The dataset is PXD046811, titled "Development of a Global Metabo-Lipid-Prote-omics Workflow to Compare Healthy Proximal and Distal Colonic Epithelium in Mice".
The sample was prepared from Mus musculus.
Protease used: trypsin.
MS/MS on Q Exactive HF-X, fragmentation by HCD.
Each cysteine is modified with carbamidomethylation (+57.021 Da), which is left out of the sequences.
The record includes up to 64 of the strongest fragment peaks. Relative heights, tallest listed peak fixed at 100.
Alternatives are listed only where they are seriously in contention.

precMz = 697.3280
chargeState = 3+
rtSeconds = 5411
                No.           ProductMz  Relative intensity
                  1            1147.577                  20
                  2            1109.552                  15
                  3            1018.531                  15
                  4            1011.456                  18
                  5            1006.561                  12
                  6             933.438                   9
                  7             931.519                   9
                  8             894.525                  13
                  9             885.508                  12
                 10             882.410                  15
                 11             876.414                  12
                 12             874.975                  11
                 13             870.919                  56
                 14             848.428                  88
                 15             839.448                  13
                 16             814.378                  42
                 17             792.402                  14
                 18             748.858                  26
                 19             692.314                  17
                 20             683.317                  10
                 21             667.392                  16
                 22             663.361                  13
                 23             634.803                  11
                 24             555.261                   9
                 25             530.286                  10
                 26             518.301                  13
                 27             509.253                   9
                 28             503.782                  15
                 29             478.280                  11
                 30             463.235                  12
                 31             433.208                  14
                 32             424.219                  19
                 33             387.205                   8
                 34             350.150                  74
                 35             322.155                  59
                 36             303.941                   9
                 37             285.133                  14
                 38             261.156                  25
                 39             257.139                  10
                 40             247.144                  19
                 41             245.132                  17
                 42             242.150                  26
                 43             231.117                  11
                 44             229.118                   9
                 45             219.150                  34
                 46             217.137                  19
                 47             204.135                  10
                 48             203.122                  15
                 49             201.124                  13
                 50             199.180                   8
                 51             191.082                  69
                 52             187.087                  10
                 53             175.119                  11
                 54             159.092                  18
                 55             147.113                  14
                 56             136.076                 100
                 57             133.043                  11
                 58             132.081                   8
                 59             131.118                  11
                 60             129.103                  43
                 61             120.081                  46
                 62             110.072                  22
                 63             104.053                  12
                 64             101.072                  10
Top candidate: YWLMLDEKEAQQMYGGK
ID confidence: very strong
Modified residues: none
Theoretical neutral mass: 2088.9649 Da
Precursor error: -1.3 ppm
Share of listed intensity explained: 49%
Bond coverage: 13 of 16
Species: Mus musculus
Assigned peaks: y1 147.113 | y2 204.135 | y3 261.156 | y4 424.219 | y5 555.261 | y6 683.317 | y8 882.410 | y9 1011.456 | y11(2+) 634.803 | y12(2+) 692.314 | y13(2+) 748.858 | y14(2+) 814.378 | y15(2+) 870.919 | b2 350.150 | b3 463.235 | y1-H2O 129.103 | a2 322.155 | internal LD-CO 201.124 | internal LM-CO 217.137 | internal LD 229.118 | internal LM 245.132 | imm. Q 101.072 | imm. M 104.053 | imm. Y 136.076 | imm. W 159.092